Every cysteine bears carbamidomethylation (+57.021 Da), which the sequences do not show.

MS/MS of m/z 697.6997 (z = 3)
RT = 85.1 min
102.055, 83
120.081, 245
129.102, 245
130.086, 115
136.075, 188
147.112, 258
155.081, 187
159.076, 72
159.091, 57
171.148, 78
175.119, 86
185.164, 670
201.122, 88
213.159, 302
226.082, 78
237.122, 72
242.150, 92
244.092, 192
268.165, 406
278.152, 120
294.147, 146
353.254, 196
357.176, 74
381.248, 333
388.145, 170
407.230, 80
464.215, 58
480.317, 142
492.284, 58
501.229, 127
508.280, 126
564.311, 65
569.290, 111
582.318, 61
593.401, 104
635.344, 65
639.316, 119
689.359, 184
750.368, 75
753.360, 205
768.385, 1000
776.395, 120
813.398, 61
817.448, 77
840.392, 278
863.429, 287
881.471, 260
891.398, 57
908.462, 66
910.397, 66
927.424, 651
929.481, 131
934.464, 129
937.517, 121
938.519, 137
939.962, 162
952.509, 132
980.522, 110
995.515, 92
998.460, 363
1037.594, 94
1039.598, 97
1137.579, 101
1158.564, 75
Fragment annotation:
y1 147.112
y2 294.147
y3 407.230
y4 508.280
y5 639.316
y6 753.360
y7 840.392
y8 927.424
y8²⁺ 464.215
y9 998.460
y19²⁺ 939.962
b2 213.159
b5 480.317
b6 593.401
y1-H2O 129.102
y1-NH3 130.086
y6-CH4SO 689.359
y7-CH4SO 776.395
y8-CH4SO 863.429
y8-NH3 910.397
y9-CH4SO 934.464
a2 185.164
internal LPG 268.165
internal LPGL 381.248
Assignment: VLPGLIGGSADLASSNMTLM[+15.9949]K
Est. probability: 0.90
Close rivals: VLPGLIGGSADLASSNM[+15.9949]TLMK (confidence 0.05)
Modifications: oxidation on M20; Calculated monoisotopic mass: 2090.0752 Da; Precursor error: +1.0 ppm; Intensity explained: 51%; Backbone bonds with an ion: 12 of 20; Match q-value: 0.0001; Measured neutral mass: 2090.077 Da

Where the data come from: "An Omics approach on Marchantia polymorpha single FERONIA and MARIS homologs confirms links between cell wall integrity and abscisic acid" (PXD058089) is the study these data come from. The material is from Marchantia polymorpha. The digest was prepared with trypsin. These are HCD spectra acquired on Q Exactive Plus.